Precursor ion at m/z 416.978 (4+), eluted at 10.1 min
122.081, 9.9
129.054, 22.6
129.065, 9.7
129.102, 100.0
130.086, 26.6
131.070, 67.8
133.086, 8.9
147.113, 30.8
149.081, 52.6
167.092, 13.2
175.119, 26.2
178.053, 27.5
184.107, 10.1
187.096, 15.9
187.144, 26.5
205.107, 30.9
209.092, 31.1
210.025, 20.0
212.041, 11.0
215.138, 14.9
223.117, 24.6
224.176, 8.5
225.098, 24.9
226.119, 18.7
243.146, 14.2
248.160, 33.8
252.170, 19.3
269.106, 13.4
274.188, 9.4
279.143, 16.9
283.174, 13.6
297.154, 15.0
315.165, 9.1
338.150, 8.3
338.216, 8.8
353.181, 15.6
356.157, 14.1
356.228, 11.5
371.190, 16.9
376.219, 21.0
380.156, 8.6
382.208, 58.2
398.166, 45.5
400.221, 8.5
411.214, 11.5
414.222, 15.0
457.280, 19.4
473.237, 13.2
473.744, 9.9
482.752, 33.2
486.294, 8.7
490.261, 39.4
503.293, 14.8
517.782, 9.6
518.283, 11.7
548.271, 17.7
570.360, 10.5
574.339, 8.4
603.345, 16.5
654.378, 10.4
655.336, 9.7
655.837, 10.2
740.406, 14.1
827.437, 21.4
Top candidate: NKLTIMHSHINGATK - 0.99
Mods: none
Monoisotopic mass: 1663.8828 Da
Backbone bonds with an ion: 12 of 14
Species: Mus musculus
Peak labels: y1-H2O at 129.102 | y5 at 490.261 | y2 at 248.160 | y9^2 at 482.752 | y1 at 147.113 | y1-NH3 at 130.086 | y8 at 827.437 | y4 at 376.219 | b4 at 457.280 | b2-NH3 at 226.119 | y10^2 at 548.271 | y6 at 603.345 | y8^2 at 414.222 | b2 at 243.146 | y7 at 740.406 | y5-NH3 at 473.237 | b3 at 356.228 | b5 at 570.360 | y12^2+i at 655.837 | y9-H2O^2 at 473.744 | y12^2 at 655.336 | b3-H2O at 338.216

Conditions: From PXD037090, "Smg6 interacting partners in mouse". The sample analysed here came from Mus musculus. The sample: material: testis lysate; treatment: immunoprecipitation with anti-SMG7. Digest: trypsin. The mass spectrometer used was LTQ Orbitrap Elite, with HCD as the fragmentation method.